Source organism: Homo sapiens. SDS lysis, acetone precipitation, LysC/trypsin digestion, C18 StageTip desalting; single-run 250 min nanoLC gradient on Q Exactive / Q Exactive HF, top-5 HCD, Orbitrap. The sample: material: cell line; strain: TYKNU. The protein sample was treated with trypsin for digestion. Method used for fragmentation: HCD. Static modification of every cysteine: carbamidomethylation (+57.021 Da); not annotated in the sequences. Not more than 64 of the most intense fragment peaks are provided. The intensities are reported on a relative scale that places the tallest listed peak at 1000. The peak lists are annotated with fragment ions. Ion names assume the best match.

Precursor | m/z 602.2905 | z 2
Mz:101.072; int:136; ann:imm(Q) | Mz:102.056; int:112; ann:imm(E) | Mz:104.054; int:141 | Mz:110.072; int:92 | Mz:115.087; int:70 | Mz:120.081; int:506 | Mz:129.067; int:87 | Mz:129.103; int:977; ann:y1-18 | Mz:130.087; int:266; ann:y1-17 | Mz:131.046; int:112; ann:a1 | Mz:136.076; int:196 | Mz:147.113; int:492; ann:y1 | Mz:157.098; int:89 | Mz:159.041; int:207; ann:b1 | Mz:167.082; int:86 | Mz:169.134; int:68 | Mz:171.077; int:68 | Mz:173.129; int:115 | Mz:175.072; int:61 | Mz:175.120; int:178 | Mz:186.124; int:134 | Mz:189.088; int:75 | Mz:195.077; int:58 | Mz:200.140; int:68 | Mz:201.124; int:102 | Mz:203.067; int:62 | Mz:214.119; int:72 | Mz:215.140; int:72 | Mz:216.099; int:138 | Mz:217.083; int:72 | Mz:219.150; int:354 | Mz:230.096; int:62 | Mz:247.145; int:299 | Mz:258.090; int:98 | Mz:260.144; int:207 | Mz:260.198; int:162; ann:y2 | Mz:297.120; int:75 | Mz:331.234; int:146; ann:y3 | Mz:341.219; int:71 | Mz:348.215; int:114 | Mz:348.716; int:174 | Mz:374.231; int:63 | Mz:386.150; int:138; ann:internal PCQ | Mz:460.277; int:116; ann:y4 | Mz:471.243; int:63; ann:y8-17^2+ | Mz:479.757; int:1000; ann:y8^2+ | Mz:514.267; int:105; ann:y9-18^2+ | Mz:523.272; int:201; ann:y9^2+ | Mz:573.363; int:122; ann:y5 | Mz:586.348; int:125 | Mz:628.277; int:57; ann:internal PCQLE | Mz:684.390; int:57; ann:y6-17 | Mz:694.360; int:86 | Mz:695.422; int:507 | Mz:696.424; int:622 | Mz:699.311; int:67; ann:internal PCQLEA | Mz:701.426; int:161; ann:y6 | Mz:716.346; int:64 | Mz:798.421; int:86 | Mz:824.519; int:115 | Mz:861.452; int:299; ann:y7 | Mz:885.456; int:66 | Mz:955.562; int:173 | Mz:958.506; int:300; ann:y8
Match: [+43.0058]-DSPCQLEALK (prob. 99%)
Formula: C49H82N14O19S | Error: +5.2 ppm | Explained intensity: 47% | Bonds covered: 9 of 9 | Protein match: Ribonuclease inhibitor (RNH1, P13489) | Position in protein: 196-205 | Precursor neutral mass: 1202.566 Da